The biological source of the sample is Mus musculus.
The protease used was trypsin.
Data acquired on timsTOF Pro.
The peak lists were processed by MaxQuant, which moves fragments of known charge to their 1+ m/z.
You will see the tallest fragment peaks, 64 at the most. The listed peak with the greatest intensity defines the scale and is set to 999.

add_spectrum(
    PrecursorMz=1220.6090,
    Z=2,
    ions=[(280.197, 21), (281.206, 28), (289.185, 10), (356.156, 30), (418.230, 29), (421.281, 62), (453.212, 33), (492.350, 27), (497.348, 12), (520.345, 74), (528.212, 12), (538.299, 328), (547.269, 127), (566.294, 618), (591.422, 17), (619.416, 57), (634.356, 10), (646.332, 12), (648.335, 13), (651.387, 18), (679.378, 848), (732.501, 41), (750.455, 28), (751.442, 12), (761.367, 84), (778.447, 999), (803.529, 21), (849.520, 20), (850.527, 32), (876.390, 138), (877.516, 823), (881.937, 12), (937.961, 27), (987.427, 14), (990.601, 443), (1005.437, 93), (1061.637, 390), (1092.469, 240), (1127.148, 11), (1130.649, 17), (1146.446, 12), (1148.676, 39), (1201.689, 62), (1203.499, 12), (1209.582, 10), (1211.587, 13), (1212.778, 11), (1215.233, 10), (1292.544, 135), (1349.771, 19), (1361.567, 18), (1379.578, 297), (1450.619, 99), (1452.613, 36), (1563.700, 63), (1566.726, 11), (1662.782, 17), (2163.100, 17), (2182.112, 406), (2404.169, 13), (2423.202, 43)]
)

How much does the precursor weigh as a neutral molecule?
2439.203 Da, found by subtracting 1.00728 from the m/z and multiplying the difference by 2.

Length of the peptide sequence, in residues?
23 amino acid residues.

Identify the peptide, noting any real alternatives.
(-17.03)-QFPPILVVLASAESEDDVEEAAK (prob. 99%)

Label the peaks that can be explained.
y3 at 289.19, y4 at 418.23, y5 at 547.27, y6 at 646.33, y7 at 761.37, y8 at 876.39, y9 at 1005.44, y10 at 1092.47, y12 at 1292.54, y13 at 1379.58, y14 at 1450.62, y15 at 1563.70, y16 at 1662.78, y18++ at 937.96, y21 at 2182.11, b3 at 356.16, b4 at 453.21, b5 at 566.29, b6 at 679.38, b7 at 778.45, b8 at 877.52, b9 at 990.60, b10 at 1061.64, b11 at 1148.68, y9-H2O at 987.43, y11-H2O at 1203.50, y13-H2O at 1361.57, b11-H2O at 1130.65, b12-H2O at 1201.69, a5 at 538.30, a6 at 651.39, a7 at 750.46, a8 at 849.52, precursor-H2O++ at 1211.59, int(PPIL) at 421.28, int(PPILV) at 520.35, int(PPILVV) at 619.42

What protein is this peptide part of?
Collagen alpha-5(VI) chain (Col6a5, A6H584), residues 133 to 155 (other genes whose proteins hold it: 1).

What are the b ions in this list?
b3, b4, b5, b6, b7, b8, b9, b10 and b11.

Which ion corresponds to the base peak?
The ion observed at m/z 778.447 is b7. It represents the first 7 residues (QFPPILV), charge 1+.